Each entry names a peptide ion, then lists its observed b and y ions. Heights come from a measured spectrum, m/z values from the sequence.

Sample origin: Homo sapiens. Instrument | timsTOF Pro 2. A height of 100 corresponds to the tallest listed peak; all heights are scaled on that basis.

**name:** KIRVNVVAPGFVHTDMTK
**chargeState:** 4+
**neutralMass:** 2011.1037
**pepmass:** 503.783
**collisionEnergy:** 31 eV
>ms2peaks
379.201; 28 (y3)
440.790; 100 (b8^2)
489.316; 40 (b9^2)
494.228; 61 (y4)
566.776; 56 (y10^2)
595.276; 48 (y5)
611.399; 39 (b5)
710.467; 40 (b6)
732.334; 40 (y6)
809.536; 49 (b7)
831.403; 36 (y7)
1034.647; 25 (b10)
1035.493; 50 (y9)
//

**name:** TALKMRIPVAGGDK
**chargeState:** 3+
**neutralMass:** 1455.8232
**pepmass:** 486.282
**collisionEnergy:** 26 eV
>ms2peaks
376.183; 54 (y4)
407.752; 65 (b7^2)
447.220; 78 (y5)
505.813; 65 (b9^2)
522.287; 50 (y10^2)
546.288; 41 (y6)
586.334; 89 (y11^2)
642.876; 100 (y12^2)
643.341; 46 (y7)
655.866; 74 (b13^2)
678.395; 82 (y13^2)
756.425; 6 (y8)
814.497; 42 (b7)
1043.567; 36 (y10)
//

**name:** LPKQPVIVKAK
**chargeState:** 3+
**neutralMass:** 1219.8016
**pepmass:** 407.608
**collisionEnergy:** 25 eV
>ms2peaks
218.150; 10 (y2)
282.679; 24 (b5^2)
329.237; 12 (y6^2)
332.213; 15 (b6^2)
339.239; 9 (b3)
346.245; 25 (y3)
377.763; 8 (y7^2)
445.313; 18 (y4)
467.298; 20 (b4)
505.840; 11 (y9^2)
554.366; 24 (y10^2)
558.397; 100 (y5)
564.350; 5 (b5)
657.466; 8 (y6)
663.419; 16 (b6)
754.519; 26 (y7)
776.503; 12 (b7)
882.577; 10 (y8)
1010.672; 8 (y9)
//